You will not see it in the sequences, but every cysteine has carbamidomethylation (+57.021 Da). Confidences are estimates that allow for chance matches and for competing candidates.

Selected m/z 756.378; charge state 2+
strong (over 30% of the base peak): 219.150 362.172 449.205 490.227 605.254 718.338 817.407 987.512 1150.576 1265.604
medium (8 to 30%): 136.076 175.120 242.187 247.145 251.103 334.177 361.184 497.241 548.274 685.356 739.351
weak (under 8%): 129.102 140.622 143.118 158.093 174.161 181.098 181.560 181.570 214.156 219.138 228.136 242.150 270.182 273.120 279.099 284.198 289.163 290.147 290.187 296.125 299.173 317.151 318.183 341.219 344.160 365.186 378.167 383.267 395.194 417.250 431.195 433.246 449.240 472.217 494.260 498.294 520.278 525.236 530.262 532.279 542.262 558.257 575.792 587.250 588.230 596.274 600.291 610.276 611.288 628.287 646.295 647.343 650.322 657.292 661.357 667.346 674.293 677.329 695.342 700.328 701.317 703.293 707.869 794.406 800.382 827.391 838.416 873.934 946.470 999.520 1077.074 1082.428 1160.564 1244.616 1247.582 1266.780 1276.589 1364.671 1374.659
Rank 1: FVDYK(ac)VLDEADR [confident]
Cleavages seen: 11 of 11; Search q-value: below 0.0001; Organism: Saccharomyces cerevisiae; Order not shown by the fragments: none
Peak annotations:
175.120 → y1
290.147 → y2
361.184 → y3
490.227 → y4
605.254 → y5
718.338 → y6
817.407 → y7
987.512 → y8
494.260 → y8^2+
1150.576 → y9
575.792 → y9^2+
1265.604 → y10
1364.671 → y11
247.145 → b2
362.172 → b3
525.236 → b4
695.342 → b5
794.406 → b6
158.093 → y1-17
273.120 → y2-17
472.217 → y4-18
587.250 → y5-18
588.230 → y5-17
700.328 → y6-18
701.317 → y6-17
800.382 → y7-17
1247.582 → y10-18
344.160 → b3-18
677.329 → b5-18
219.150 → a2
334.177 → a3
497.241 → a4
667.346 → a5
242.187 → int K(ac)V-28
251.103 → int DY-28
270.182 → int K(ac)V
279.099 → int DY
378.167 → int VDY
383.267 → int K(ac)VL
433.246 → int YK(ac)V
449.205 → int DYK(ac)
498.294 → int K(ac)VLD
548.274 → int VDYK(ac)
136.076 → imm Y
143.118 → imm K(ac)

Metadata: Source organism: Saccharomyces cerevisiae. Recorded for this sample: material: cells; medium: medium lacking leucine and uracil. The protein sample was treated with trypsin for digestion. How were the spectra acquired? On Orbitrap Eclipse, using HCD.